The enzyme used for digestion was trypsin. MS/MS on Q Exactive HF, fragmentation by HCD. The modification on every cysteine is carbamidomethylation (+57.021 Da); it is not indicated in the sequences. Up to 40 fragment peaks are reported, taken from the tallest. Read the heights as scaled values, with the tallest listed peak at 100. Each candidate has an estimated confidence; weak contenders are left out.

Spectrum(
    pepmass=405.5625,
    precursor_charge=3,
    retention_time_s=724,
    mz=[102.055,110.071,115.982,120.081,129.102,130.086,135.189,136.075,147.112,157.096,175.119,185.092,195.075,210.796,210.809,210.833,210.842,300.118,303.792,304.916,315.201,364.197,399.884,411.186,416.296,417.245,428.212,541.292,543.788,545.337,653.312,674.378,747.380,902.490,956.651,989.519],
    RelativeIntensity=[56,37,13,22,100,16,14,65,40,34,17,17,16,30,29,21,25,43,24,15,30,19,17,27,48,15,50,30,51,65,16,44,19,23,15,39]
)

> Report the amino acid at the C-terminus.
K (lysine).

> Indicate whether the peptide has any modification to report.
The answer is no.

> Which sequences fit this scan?
KPSDIEEIRK
Confidence: 99%
Competing matches: n/a

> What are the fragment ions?
- y1, 147.112
- y3, 416.296
- y4, 545.337
- y5, 674.378
- y7, 902.490
- y8, 989.519
- y9 2+, 543.788
- b3 2+, 157.096
- b4, 428.212
- b5, 541.292
- y1-H2O, 129.102
- y1-NH3, 130.086
- b4-NH3, 411.186
- b6-NH3, 653.312
- prec-NH3 3+, 399.884
- internal PS, 185.092
- internal PSD, 300.118
- imm E, 102.055